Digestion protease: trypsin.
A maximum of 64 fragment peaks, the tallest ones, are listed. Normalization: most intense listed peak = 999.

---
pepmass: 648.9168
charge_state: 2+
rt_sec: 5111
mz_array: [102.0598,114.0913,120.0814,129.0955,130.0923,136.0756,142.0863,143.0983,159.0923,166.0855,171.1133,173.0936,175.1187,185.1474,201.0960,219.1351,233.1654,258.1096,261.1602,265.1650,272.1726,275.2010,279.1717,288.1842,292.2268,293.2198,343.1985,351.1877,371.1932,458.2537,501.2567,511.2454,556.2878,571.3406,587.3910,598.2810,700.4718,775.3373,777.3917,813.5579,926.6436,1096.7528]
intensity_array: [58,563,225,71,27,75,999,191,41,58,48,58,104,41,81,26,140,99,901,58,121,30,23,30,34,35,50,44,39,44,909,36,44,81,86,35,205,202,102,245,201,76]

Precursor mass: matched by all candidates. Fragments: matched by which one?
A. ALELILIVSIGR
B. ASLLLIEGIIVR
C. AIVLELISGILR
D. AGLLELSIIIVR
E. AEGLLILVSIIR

Answer: E

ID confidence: near certain, 98%
Assigned peaks: 175.12 = y_1; 587.39 = y_5; 700.47 = y_6; 813.56 = y_7; 926.64 = y_8; 1096.75 = y_10; 258.11 = b_3; 371.19 = b_4; 173.09 = a_2; 343.20 = a_4